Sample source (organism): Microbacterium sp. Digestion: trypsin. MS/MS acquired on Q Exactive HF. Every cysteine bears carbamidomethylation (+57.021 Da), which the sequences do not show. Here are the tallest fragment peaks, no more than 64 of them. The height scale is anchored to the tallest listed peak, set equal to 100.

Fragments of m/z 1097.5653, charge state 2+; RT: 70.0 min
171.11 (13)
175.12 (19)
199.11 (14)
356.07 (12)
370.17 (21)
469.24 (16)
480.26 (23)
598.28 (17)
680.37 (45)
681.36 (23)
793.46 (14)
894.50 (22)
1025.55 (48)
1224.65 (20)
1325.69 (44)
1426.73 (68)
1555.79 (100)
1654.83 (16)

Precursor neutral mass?
2193.116 Da, from (m/z − 1.00728) × 2.

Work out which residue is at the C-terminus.
Arginine (R).

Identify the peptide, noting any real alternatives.
VAPTGNVETTQAMTLTVYAAR
Confidence: confident, 99%

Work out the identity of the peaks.
1555.79: y(14)
1426.73: y(13)
1025.55: y(9)
680.37: y(6)
1325.69: y(12)
480.26: y(4)
894.50: y(8)
370.17: internal-PTGN
1224.65: y(11)
175.12: y(1)
598.28: internal-PTGNVE
469.24: internal-PTGNV
1654.83: y(15)
793.46: y(7)
199.11: internal-PT
171.11: b(2)

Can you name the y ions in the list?
y1, y4, y6, y7, y8, y9, y11, y12, y13, y14 and y15.

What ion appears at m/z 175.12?
Peak m/z 175.12 -> y(1): the last residue (R), charge 1+.

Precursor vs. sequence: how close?
A theoretical m/z of 1097.5623 puts the error at +2.8 ppm.

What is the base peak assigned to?
m/z 1555.79 corresponds to y(14), i.e. the last 14 residues (ETTQAMTLTVYAAR), charge 1+.